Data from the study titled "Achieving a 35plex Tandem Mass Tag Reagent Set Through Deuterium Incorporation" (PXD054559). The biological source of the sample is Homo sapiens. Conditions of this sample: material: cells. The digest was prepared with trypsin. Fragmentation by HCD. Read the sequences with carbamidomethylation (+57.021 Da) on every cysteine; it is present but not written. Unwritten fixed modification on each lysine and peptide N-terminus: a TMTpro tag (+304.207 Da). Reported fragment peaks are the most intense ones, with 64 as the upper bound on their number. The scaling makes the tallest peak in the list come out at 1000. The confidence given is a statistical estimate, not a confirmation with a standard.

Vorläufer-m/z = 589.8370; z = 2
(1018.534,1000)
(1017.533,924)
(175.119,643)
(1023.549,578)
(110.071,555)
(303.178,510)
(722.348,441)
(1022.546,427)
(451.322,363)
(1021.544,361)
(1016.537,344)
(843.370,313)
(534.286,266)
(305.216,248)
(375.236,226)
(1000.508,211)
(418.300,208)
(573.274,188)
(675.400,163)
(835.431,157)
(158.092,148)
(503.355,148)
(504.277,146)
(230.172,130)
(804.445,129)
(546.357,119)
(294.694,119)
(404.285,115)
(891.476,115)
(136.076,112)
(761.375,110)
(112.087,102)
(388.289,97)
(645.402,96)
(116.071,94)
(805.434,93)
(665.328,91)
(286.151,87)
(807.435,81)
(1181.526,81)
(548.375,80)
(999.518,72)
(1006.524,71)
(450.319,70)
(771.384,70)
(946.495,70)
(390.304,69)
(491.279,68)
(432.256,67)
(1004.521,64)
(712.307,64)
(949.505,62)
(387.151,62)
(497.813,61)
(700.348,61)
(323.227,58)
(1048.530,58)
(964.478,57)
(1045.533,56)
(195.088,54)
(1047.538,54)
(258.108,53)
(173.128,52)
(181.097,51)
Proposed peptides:
  IQEESLR (prob. 80%)
  LQEESLR (prob. 15%)
Precursor neutral mass: 1177.659 Da
Identified fragments (best match): 112.09 = imm(R-NH3), 158.09 = y1-NH3+, 175.12 = y1+, 305.22 = tag ion, 375.24 = y3+, 390.30 = a1+, 418.30 = b1+, 504.28 = y4+, 546.36 = b2+, 675.40 = b3+, 761.38 = y6+, 804.45 = b4+, 891.48 = b5+